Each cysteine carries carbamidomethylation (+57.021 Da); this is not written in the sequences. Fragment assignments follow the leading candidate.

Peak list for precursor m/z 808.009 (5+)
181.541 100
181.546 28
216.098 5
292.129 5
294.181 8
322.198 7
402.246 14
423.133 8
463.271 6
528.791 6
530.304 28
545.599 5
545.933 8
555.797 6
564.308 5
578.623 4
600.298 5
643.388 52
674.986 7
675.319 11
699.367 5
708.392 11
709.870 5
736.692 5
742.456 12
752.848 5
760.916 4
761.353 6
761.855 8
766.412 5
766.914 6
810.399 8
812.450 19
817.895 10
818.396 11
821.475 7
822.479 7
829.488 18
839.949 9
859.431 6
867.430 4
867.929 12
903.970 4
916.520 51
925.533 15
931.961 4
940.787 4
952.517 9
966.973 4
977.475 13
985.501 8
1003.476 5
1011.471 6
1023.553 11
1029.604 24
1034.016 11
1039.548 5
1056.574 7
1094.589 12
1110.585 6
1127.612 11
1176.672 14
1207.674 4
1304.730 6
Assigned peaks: y3 402.246, y4 530.304, y5 643.388, y5²⁺ 322.198, y6 742.456, y7 829.488, y8 916.520, y9 1029.604, y10 1176.672, y11 1304.730, y16²⁺ 903.970, y17²⁺ 985.501, b6 699.367, b7 812.450, b8 925.533, b8²⁺ 463.271, b9 1056.574, b9²⁺ 528.791, b10 1127.612, b10²⁺ 564.308, b12²⁺ 709.870, b13²⁺ 766.412, b16²⁺ 977.475, b17²⁺ 1034.016, y12-NH3²⁺ 708.392, b9-NH3 1039.548, b10-NH3 1110.585, b10-NH3²⁺ 555.797, internal SQ 216.098, internal YQ 292.129, internal CFD 423.133, b13²⁺ iso1 766.914
Peptide: LVKEDNLLMAYQICFDLYESASQQFLSSVIQNLR - 99%
Intensity explained: 54%
Bonds covered: 19 of 33
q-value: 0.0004
Organism: Homo sapiens
Precursor neutral mass: 4035.009 Da
Likely interfering peptide: HLEEHVDVLM[Oxidation]TSNIVQCLAAMLDTVVFK (4+), giving y2 294.181, y7 821.475, y8 952.517, y9 1023.553, y10 1094.589, y11 1207.674

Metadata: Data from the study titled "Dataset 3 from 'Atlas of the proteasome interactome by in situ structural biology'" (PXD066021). The sample material stems from Homo sapiens. Conditions of this sample: strain: HCT116; material: cells; genotype: RPN11 biotin-TEV tagged knock-in; treatment: in situ SDA UV crosslinking. Protease used: trypsin. These spectra were measured on Orbitrap Eclipse.